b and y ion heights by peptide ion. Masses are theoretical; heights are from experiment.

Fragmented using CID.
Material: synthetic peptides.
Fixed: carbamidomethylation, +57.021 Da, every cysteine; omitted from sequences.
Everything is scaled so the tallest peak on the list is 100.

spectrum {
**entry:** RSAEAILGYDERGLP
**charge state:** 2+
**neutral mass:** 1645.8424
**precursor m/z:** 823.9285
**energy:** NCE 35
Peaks
	286.1761 [2.0] <y3>
	315.1775 [1.0] <b3>
	442.2773 [8.0] <y4>
	444.2201 [7.0] <b4>
	515.2573 [2.0] <b5>
	571.3198 [58.0] <y5>
	628.3413 [5.0] <b6>
	681.3441 [16.0] <b12 2+>
	686.3468 [2.0] <y6>
	709.8548 [7.0] <b13 2+>
	741.4254 [7.0] <b7>
	766.3968 [23.0] <b14 2+>
	798.4468 [3.0] <b8>
	849.4101 [1.0] <y7>
	906.4316 [5.0] <y8>
	961.5101 [5.0] <b9>
	1019.5156 [4.0] <y9>
	1076.5371 [100.0] <b10>
	1132.5997 [2.0] <y10>
	1203.6368 [11.0] <y11>
	1205.5797 [8.0] <b11>
	1403.7166 [2.0] <y13>
	1490.7485 [3.0] <y14>
}

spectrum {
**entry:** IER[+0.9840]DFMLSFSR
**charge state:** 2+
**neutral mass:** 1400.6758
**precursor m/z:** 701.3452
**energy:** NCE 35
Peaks
	243.1339 [18.0] <b2>
	262.1510 [24.0] <y2>
	370.6916 [1.0] <y6 2+>
	400.2191 [15.0] <b3>
	409.2194 [37.0] <y3>
	496.2514 [100.0] <y4>
	497.2391 [23.0] <b8 2+>
	515.2460 [13.0] <b4>
	570.7733 [5.0] <b9 2+>
	580.2819 [58.0] <y9 2+>
	609.3355 [86.0] <y5>
	614.2894 [5.0] <b10 2+>
	644.8032 [18.0] <y10 2+>
	662.3144 [41.0] <b5>
	740.3760 [50.0] <y6>
	793.3549 [12.0] <b6>
	887.4444 [44.0] <y7>
	906.4390 [17.0] <b7>
	993.4710 [12.0] <b8>
	1002.4713 [73.0] <y8>
	1140.5394 [18.0] <b9>
	1159.5564 [31.0] <y9>
	1227.5714 [5.0] <b10>
}

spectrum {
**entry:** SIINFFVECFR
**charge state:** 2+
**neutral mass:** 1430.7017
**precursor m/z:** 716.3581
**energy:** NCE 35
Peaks
	314.2074 [6.1] <b3>
	322.1874 [17.1] <y2>
	355.6682 [2.4] <y5 2+>
	428.2504 [12.2] <b4>
	429.2024 [7.3] <y6 2+>
	482.2180 [39.0] <y3>
	502.7366 [6.1] <y7 2+>
	559.7581 [7.3] <y8 2+>
	575.3188 [31.7] <b5>
	611.2606 [74.4] <y4>
	616.3000 [97.6] <y9 2+>
	672.8421 [98.8] <y10 2+>
	710.3290 [41.5] <y5>
	722.3872 [4.9] <b6>
	821.4556 [32.9] <b7>
	857.3975 [100.0] <y6>
	950.4982 [18.3] <b8>
	1004.4658 [32.9] <y7>
	1110.5288 [18.3] <b9>
	1118.5088 [50.0] <y8>
	1231.5929 [23.2] <y9>
	1257.5973 [21.9] <b10>
}

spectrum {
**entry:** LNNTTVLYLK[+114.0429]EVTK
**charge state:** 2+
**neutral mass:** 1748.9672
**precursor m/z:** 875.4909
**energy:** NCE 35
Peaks
	248.1605 [1.0] <y2>
	342.1772 [3.0] <b3>
	347.2289 [5.0] <y3>
	443.2249 [9.0] <b4>
	476.2715 [20.0] <y4>
	497.7820 [1.0] <y7 2+>
	544.2725 [8.0] <b5>
	554.3240 [1.0] <y8 2+>
	603.8583 [1.0] <y9 2+>
	643.3409 [8.0] <b6>
	654.3821 [2.0] <y10 2+>
	702.3801 [2.0] <b11 2+>
	704.9059 [4.0] <y11 2+>
	718.4094 [49.0] <y5>
	756.4250 [6.0] <b7>
	761.9274 [13.0] <y12 2+>
	802.4381 [6.0] <b13 2+>
	818.9489 [17.0] <y13 2+>
	831.4935 [56.0] <y6>
	919.4883 [6.0] <b8>
	994.5568 [80.0] <y7>
	1032.5724 [10.0] <b9>
	1107.6409 [100.0] <y8>
	1206.7092 [44.0] <y9>
	1274.7103 [11.0] <b10>
	1307.7570 [28.0] <y10>
	1403.7529 [6.0] <b11>
	1408.8046 [8.0] <y11>
	1502.8213 [9.0] <b12>
	1522.8475 [4.0] <y12>
	1603.8690 [6.0] <b13>
}

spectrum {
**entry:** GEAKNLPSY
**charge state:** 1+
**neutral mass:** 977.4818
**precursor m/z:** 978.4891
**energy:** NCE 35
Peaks
	366.1660 [7.0] <y3>
	386.2034 [3.0] <b4>
	479.2500 [3.0] <y4>
	500.2463 [8.0] <b5>
	593.2930 [2.0] <y5>
	613.3304 [100.0] <b6>
	710.3832 [5.0] <b7>
	721.3879 [6.0] <y6>
	792.4250 [32.0] <y7>
	797.4152 [8.0] <b8>
}

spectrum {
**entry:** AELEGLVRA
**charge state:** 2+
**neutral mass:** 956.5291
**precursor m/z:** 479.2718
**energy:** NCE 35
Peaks
	201.0870 [20.0] <b2>
	246.1561 [13.0] <y2>
	314.1711 [11.0] <b3>
	345.2245 [19.0] <y3>
	379.2320 [29.0] <y7 2+>
	434.7480 [100.0] <b8 2+>
	443.2137 [22.0] <b4>
	443.7533 [5.0] <y8 2+>
	458.3085 [5.0] <y4>
	500.2351 [2.0] <b5>
	515.3300 [38.0] <y5>
	613.3192 [11.0] <b6>
	644.3726 [26.0] <y6>
	712.3876 [10.0] <b7>
	757.4567 [36.0] <y7>
}

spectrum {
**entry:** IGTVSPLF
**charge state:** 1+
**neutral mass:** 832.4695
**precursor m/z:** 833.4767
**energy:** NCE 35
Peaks
	279.1703 [6.0] <y2>
	371.2289 [1.0] <b4>
	376.2231 [100.0] <y3>
	458.2609 [13.0] <b5>
	463.2551 [64.0] <y4>
	555.3137 [8.0] <b6>
	562.3235 [4.0] <y5>
	663.3712 [5.0] <y6>
	668.3978 [46.0] <b7>
	720.3926 [3.0] <y7>
}

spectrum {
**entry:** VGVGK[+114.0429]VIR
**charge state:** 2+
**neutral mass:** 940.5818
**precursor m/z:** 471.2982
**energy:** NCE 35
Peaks
	157.0972 [6.0] <b2>
	175.1190 [18.0] <y1>
	256.1656 [8.0] <b3>
	278.1661 [1.0] <b5 2+>
	288.2030 [20.0] <y2>
	313.1870 [3.0] <b4>
	315.2083 [8.0] <y4 2+>
	343.7190 [21.0] <y5 2+>
	384.2423 [5.0] <b7 2+>
	387.2714 [37.0] <y3>
	393.2532 [100.0] <y6 2+>
	421.7640 [59.0] <y7 2+>
	555.3250 [20.0] <b5>
	629.4093 [21.0] <y4>
	654.3933 [12.0] <b6>
	686.4308 [90.0] <y5>
	767.4774 [22.0] <b7>
	785.4992 [8.0] <y6>
	842.5207 [11.0] <y7>
}

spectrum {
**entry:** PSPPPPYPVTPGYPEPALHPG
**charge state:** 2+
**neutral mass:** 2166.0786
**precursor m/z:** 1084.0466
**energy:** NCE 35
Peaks
	591.3250 [1.0] <y6>
	894.9514 [4.0] <y17 2+>
	943.4778 [4.0] <y18 2+>
	992.0042 [100.0] <y19 2+>
	998.0042 [3.0] <b19 2+>
	1033.5353 [1.0] <b10>
	1035.5201 [2.0] <y20 2+>
	1134.5579 [2.0] <y11>
	1431.7267 [2.0] <y14>
}

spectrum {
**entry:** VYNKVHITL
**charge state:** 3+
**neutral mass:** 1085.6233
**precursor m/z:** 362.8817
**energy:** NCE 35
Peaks
	132.1019 [10.0] <y1>
	233.1496 [7.0] <y2>
	263.1390 [13.0] <b2>
	346.2336 [2.0] <y3>
	371.2057 [2.0] <b6 2+>
	412.7531 [59.0] <y7 2+>
	427.7478 [5.0] <b7 2+>
	478.2716 [53.0] <b8 2+>
	483.2926 [1.0] <y4>
	494.2847 [100.0] <y8 2+>
	582.3610 [2.0] <y5>
}

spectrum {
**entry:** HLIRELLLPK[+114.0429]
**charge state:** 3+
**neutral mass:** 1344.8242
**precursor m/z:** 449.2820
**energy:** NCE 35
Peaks
	251.1503 [6.0] <b2>
	260.6714 [2.0] <b4 2+>
	261.1557 [12.0] <y1>
	325.1927 [2.0] <b5 2+>
	358.2085 [54.0] <y2>
	364.2343 [2.0] <b3>
	381.7347 [3.0] <b6 2+>
	438.2767 [22.0] <b7 2+>
	471.2926 [2.0] <y3>
	491.8058 [1.0] <y7 2+>
	494.8188 [100.0] <b8 2+>
	543.3452 [26.0] <b9 2+>
	548.3478 [4.0] <y8 2+>
	604.8899 [1.0] <y9 2+>
	875.5461 [5.0] <b7>
	988.6302 [6.0] <b8>
}